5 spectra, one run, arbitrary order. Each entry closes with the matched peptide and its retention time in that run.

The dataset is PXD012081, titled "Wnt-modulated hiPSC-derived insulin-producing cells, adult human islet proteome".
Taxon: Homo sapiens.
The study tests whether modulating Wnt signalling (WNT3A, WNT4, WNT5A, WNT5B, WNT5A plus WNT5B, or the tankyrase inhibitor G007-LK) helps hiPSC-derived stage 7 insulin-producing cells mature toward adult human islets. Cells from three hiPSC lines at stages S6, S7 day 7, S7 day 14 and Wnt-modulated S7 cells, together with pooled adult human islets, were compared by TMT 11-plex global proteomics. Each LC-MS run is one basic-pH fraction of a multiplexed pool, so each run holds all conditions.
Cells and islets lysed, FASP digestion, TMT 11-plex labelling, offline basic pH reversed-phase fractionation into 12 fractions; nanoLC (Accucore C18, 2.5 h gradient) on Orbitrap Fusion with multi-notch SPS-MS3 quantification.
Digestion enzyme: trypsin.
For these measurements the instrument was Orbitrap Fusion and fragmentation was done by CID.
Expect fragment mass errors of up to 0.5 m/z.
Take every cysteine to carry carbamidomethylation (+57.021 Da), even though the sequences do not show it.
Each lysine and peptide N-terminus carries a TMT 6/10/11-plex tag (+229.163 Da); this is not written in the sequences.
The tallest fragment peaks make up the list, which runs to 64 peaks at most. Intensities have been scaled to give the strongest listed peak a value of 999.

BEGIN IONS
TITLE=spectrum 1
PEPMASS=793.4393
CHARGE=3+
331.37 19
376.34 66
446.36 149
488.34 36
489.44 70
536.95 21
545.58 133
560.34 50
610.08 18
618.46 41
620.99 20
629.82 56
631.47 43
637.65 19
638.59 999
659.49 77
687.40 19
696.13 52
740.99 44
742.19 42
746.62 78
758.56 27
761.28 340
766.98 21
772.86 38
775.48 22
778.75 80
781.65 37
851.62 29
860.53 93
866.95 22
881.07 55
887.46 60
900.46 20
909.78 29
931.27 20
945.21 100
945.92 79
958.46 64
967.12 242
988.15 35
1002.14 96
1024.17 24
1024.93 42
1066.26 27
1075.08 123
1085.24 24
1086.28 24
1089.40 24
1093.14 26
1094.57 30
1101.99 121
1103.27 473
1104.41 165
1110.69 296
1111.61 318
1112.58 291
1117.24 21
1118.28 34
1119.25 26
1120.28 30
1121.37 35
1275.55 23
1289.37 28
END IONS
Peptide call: TDNVEVTDGENKEIK 99%
Ions assigned: [(376.34, "y1"), (489.44, "y2"), (618.46, "y3"), (545.58, "y5(2+)"), (638.59, "y7(2+)"), (696.13, "y8(2+)"), (746.62, "y9(2+)"), (860.53, "y11(2+)"), (967.12, "y13(2+)"), (331.37, "b1"), (446.36, "b2"), (560.34, "b3"), (659.49, "b4"), (887.46, "b6"), (881.07, "b12(2+)"), (1002.14, "b14(2+)")]
Recorded at 43.9 min

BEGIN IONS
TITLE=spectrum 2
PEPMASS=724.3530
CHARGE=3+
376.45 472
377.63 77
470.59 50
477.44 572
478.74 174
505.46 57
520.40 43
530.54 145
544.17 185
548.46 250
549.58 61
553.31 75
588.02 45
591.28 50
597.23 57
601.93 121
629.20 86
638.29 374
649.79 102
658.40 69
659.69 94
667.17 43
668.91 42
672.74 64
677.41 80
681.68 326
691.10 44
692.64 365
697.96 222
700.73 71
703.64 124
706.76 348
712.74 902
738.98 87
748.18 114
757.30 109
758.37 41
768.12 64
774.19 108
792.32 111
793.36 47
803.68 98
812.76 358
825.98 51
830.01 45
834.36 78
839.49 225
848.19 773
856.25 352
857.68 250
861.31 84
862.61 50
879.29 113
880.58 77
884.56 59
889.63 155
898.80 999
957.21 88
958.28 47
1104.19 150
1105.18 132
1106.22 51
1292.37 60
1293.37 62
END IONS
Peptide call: CYGFVTM[Oxidation]STSDEATK 99%
Ions assigned: [(376.45, "y1"), (477.44, "y2"), (548.46, "y3"), (677.41, "y4"), (792.32, "y5"), (879.29, "y6"), (658.40, "y10(2+)"), (553.31, "b2"), (757.30, "b4"), (856.25, "b5"), (957.21, "b6"), (1292.37, "b9"), (748.18, "b11(2+)"), (812.76, "b12(2+)"), (848.19, "b13(2+)"), (898.80, "b14(2+)"), (861.31, "y6-H2O"), (738.98, "b11-H2O(2+)"), (889.63, "b14-H2O(2+)"), (377.63, "y1 iso1"), (549.58, "y3 iso1"), (758.37, "b4 iso1"), (793.36, "y5 iso1"), (958.28, "b6 iso1")]
Recorded at 53.3 min

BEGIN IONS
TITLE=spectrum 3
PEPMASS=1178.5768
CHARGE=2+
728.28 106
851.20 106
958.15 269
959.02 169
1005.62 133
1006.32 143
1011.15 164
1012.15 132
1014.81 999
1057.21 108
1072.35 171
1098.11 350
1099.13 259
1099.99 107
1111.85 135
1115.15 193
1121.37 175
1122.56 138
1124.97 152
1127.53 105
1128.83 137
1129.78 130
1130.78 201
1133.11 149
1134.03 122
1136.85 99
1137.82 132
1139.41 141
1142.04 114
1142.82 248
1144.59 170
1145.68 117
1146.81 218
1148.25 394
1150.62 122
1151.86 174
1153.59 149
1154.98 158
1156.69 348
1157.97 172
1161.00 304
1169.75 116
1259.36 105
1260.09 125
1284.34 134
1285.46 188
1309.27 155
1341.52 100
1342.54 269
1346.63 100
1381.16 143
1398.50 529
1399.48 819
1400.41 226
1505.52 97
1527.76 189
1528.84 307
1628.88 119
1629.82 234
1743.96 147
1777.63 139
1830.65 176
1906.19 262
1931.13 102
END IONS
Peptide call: VPTSNTEGGWSCSLAEYIR 99%
Ions assigned: [(851.20, "y7"), (1011.15, "y8"), (1098.11, "y9"), (1284.34, "y10"), (1341.52, "y11"), (1398.50, "y12"), (1527.76, "y13"), (1014.81, "y18(2+)"), (728.28, "b5"), (958.15, "b7"), (1072.35, "b9"), (1505.52, "b12"), (1169.75, "precursor-H2O(2+)"), (959.02, "b7 iso1"), (1012.15, "y8 iso1"), (1099.13, "y9 iso1")]
Recorded at 139.0 min

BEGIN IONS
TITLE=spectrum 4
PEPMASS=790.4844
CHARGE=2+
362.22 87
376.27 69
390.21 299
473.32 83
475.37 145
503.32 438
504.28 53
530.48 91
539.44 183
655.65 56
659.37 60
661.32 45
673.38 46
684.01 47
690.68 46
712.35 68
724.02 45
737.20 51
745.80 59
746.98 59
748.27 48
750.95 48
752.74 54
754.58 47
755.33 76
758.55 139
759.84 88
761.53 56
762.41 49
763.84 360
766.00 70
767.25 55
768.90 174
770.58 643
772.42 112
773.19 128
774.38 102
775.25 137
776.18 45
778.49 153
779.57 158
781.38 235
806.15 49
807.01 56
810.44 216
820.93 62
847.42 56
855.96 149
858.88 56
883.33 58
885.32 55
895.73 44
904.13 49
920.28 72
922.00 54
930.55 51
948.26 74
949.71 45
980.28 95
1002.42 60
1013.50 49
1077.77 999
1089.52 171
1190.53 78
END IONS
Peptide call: CLPPLPPLSK 99%
Ions assigned: [(376.27, "y1"), (673.38, "y4"), (770.58, "y5"), (1077.77, "y8"), (539.44, "y8(2+)"), (390.21, "b1"), (503.32, "b2"), (810.44, "b5"), (530.48, "y8-H2O(2+)"), (362.22, "a1"), (475.37, "a2"), (781.38, "precursor-H2O(2+)"), (504.28, "b2 iso1")]
Recorded at 140.2 min

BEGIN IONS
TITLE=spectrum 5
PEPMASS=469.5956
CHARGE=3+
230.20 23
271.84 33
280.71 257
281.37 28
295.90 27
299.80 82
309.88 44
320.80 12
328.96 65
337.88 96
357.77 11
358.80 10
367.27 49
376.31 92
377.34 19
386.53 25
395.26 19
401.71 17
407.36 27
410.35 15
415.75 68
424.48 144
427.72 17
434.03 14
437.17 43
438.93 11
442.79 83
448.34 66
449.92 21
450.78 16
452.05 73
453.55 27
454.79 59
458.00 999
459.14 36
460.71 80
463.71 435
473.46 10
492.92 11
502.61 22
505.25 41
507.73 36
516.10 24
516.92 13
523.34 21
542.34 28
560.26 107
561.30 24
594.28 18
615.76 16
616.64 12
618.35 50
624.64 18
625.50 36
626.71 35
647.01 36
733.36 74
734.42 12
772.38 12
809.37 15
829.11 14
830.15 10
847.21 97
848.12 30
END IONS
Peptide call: M[Oxidation]QLDNPSK 99%
Ions assigned: [(376.31, "y1"), (560.26, "y3"), (280.71, "y3(2+)"), (337.88, "y4(2+)"), (505.25, "b2"), (618.35, "b3"), (733.36, "b4"), (367.27, "b4(2+)"), (424.48, "b5(2+)"), (542.34, "y3-H2O"), (442.79, "y6-H2O(2+)"), (377.34, "y1 iso1"), (561.30, "y3 iso1"), (734.42, "b4 iso1")]
Recorded at 21.3 min